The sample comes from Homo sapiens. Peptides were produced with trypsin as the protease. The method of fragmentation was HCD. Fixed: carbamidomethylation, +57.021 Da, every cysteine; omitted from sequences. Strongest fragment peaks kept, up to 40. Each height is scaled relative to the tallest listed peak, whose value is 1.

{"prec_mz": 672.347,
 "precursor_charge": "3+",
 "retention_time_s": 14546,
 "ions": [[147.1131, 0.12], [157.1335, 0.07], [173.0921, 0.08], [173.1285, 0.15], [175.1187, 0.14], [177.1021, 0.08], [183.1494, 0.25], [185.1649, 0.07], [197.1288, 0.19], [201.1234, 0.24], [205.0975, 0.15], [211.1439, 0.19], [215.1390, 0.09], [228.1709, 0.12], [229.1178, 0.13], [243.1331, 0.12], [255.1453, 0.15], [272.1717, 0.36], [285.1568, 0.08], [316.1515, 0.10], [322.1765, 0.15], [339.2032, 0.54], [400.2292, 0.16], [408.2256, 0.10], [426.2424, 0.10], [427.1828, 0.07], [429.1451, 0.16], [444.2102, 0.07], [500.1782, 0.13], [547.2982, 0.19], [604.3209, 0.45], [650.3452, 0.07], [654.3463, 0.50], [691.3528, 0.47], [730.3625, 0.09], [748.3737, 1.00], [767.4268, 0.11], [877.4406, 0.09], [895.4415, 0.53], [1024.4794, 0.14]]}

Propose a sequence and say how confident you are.
  (-17.03)-QIPLQSLDLEFGSGFQPR (confidence 0.99)

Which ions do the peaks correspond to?
ion	m/z
int(SL-CO)	173.1285
y1	175.1187
int(FG-CO)	177.1021
int(IP-CO)	183.1494
a2	197.1288
int(SL)	201.1234
int(FG)	205.0975
int(IP)	211.1439
int(LE-CO)	215.1390
int(LD)	229.1178
int(LE)	243.1331
y2-NH3	255.1453
y2	272.1717
int(SLD)	316.1515
b3	322.1765
int(PLQ)	339.2032
y3	400.2292
int(QSLD)	444.2102
y4	547.2982
y5	604.3209
b6	650.3452
int(PLQSLD)	654.3463
y6	691.3528
y7-H2O	730.3625
y7	748.3737
y8	895.4415
y9	1024.4794

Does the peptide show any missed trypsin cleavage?
No missed cleavages.

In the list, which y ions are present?
y1, y2, y3, y4, y5, y6, y7, y8 and y9.

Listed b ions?
b3 and b6.

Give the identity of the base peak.
mz=748.3737; ion=y7; description=the last 7 residues (GSGFQPR), charge 1+